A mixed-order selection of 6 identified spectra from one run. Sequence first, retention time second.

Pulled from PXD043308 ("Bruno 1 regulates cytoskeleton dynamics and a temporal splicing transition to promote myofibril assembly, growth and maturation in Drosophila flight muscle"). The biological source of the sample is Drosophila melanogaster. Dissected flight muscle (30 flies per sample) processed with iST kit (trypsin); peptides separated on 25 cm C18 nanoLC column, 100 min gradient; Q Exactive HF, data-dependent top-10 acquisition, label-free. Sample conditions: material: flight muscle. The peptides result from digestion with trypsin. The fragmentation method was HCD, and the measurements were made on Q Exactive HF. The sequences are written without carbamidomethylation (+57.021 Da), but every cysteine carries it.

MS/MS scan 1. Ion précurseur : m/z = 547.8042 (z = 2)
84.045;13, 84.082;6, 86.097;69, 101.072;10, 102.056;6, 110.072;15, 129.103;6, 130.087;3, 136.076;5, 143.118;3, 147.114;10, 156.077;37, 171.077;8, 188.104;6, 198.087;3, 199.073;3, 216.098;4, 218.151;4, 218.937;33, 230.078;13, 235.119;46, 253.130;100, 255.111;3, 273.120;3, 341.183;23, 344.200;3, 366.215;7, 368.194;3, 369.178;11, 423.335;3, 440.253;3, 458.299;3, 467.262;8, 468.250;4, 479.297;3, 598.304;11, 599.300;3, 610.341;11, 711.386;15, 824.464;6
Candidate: QSGLVMLLPH
Estimated probability: 0.99
Interpreted peaks: 84.045 = Q-NH3 immonium | 86.097 = L/I immonium | 101.072 = a(1)+ | 110.072 = H immonium | 156.077 = y(1)+ | 188.104 = a(2)+ | 198.087 = b(2)-H2O+ | 199.073 = b(2)-NH3+ | 216.098 = b(2)+ | 235.119 = y(2)-H2O+ | 253.130 = y(2)+ | 255.111 = b(3)-H2O+ | 273.120 = b(3)+ | 344.200 = LVM internal | 366.215 = y(3)+ | 368.194 = b(4)-H2O+ | 369.178 = b(4)-NH3+ | 467.262 = b(5)-H2O+ | 468.250 = b(5)-NH3+ | 479.297 = y(4)+ | 598.304 = b(6)-H2O+ | 610.341 = y(5)+ | 711.386 = b(7)-H2O+ | 824.464 = b(8)-H2O+
Elution time: 61.4 minutes

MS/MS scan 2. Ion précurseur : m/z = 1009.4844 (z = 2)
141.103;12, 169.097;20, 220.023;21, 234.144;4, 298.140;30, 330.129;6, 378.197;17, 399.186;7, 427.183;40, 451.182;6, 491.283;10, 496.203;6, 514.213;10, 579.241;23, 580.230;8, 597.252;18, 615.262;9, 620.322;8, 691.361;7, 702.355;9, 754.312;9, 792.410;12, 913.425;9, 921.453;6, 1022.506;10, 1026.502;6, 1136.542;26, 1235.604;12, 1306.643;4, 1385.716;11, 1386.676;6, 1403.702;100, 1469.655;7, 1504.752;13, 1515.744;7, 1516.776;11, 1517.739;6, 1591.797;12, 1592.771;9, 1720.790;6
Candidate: PAEESTPAVNTETAEIGSSK
Estimated probability: 0.99
Interpreted peaks: 141.103 = a(2)+ | 169.097 = b(2)+ | 234.144 = y(2)+ | 298.140 = b(3)+ | 330.129 = AEE internal | 378.197 = y(4)+ | 399.186 = a(4)+ | 427.183 = b(4)+ | 491.283 = y(5)+ | 496.203 = b(5)-H2O+ | 514.213 = b(5)+ | 597.252 = b(6)-H2O+ | 615.262 = b(6)+ | 620.322 = y(6)+ | 691.361 = y(7)+ | 702.355 = y(14)++ | 792.410 = y(8)+ | 921.453 = y(9)+ | 1022.506 = y(10)+ | 1136.542 = y(11)+ | 1235.604 = y(12)+ | 1306.643 = y(13)+ | 1386.676 = y(14)-NH3+ | 1403.702 = y(14)+ | 1504.752 = y(15)+
Elution time: 43.4 minutes

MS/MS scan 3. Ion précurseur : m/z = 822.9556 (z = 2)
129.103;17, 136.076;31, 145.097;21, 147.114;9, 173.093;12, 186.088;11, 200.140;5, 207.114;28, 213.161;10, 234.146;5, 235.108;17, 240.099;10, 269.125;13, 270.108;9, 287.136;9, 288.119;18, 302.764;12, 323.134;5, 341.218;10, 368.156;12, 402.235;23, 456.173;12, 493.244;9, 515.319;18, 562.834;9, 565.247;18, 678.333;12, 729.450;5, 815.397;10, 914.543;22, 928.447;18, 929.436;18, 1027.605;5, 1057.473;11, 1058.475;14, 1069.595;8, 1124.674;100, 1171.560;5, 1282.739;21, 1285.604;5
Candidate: AYQGTPLGQTILGPTK
Estimated probability: 0.99
Interpreted peaks: 129.103 = y(1)-H2O+ | 136.076 = Y immonium | 147.114 = y(1)+ | 186.088 = QG internal | 207.114 = a(2)+ | 235.108 = b(2)+ | 269.125 = QGT-H2O internal | 287.136 = QGT internal | 402.235 = y(4)+ | 515.319 = y(5)+ | 562.834 = y(11)++ | 729.450 = y(7)+ | 914.543 = y(9)+ | 1027.605 = y(10)+ | 1124.674 = y(11)+ | 1282.739 = y(13)+
Elution time: 53.6 minutes

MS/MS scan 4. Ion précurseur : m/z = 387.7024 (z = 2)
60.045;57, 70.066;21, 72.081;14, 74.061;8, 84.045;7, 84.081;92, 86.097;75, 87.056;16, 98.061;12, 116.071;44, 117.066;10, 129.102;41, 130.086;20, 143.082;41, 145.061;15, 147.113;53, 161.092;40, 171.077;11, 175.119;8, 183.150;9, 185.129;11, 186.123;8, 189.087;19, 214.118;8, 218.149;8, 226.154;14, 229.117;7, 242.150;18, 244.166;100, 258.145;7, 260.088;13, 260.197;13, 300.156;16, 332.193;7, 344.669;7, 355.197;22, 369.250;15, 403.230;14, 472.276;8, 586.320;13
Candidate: STNVEPK
Estimated probability: 0.98
Interpreted peaks: 60.045 = a(1)+ | 70.066 = P immonium | 72.081 = V immonium | 74.061 = T immonium | 84.045 = E-H2O immonium | 84.081 = K-NH3 immonium | 87.056 = N immonium | 129.102 = y(1)-H2O+ | 130.086 = y(1)-NH3+ | 147.113 = y(1)+ | 161.092 = a(2)+ | 171.077 = b(2)-H2O+ | 186.123 = NV-CO internal | 189.087 = b(2)+ | 214.118 = NV internal | 226.154 = y(2)-H2O+ | 229.117 = VE internal | 244.166 = y(2)+ | 355.197 = y(3)-H2O+ | 472.276 = y(4)+ | 586.320 = y(5)+
Elution time: 16.6 minutes

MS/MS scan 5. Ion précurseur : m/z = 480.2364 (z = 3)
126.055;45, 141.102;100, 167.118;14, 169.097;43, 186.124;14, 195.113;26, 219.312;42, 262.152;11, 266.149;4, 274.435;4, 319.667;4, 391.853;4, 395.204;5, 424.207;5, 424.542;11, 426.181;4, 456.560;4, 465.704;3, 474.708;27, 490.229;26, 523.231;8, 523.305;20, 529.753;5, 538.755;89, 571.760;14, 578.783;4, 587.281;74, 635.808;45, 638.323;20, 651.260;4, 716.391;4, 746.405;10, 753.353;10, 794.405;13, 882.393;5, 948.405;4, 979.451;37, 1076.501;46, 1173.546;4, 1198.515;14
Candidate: APPPPPEDDGYRK
Estimated probability: 0.99
Interpreted peaks: 141.102 = a(2)+ | 167.118 = PP-CO internal | 169.097 = b(2)+ | 195.113 = PP internal | 262.152 = y(4)++ | 266.149 = b(3)+ | 319.667 = y(5)++ | 391.853 = y(10)+++ | 424.207 = y(11)+++ | 456.560 = y(12)+++ | 490.229 = y(8)++ | 523.305 = y(4)+ | 529.753 = y(9)-H2O++ | 538.755 = y(9)++ | 587.281 = y(10)++ | 635.808 = y(11)++ | 638.323 = y(5)+ | 651.260 = PPPEDD internal | 753.353 = y(6)+ | 882.393 = y(7)+ | 979.451 = y(8)+ | 1076.501 = y(9)+ | 1173.546 = y(10)+
Elution time: 30.4 minutes

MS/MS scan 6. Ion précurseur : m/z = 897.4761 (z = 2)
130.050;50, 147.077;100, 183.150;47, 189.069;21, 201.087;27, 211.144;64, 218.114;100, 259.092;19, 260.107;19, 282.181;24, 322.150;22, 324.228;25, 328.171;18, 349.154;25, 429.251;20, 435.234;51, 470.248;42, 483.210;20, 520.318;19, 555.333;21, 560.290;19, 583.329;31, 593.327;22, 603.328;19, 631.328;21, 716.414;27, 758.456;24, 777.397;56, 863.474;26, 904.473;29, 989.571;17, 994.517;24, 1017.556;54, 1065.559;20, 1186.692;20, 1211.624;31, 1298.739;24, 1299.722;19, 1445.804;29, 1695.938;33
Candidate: MGAPLIPSHIPALFMAQ
Estimated probability: 0.99
Interpreted peaks: 130.050 = y(1)-NH3+ | 147.077 = y(1)+ | 183.150 = PL-CO internal | 189.069 = b(2)+ | 201.087 = y(2)-NH3+ | 211.144 = PL internal | 218.114 = y(2)+ | 260.107 = b(3)+ | 282.181 = APL internal | 322.150 = PSH internal | 324.228 = PLI internal | 349.154 = y(3)+ | 429.251 = PALF internal | 435.234 = IPSH internal | 470.248 = b(5)+ | 555.333 = a(6)+ | 560.290 = PALFM internal | 583.329 = b(6)+ | 593.327 = b(12)++ | 603.328 = PSHIPA internal | 631.328 = PALFMA internal | 777.397 = y(7)+ | 904.473 = b(9)+ | 1017.556 = b(10)+ | 1211.624 = y(11)+ | 1298.739 = b(13)+ | 1445.804 = b(14)+
Elution time: 75.9 minutes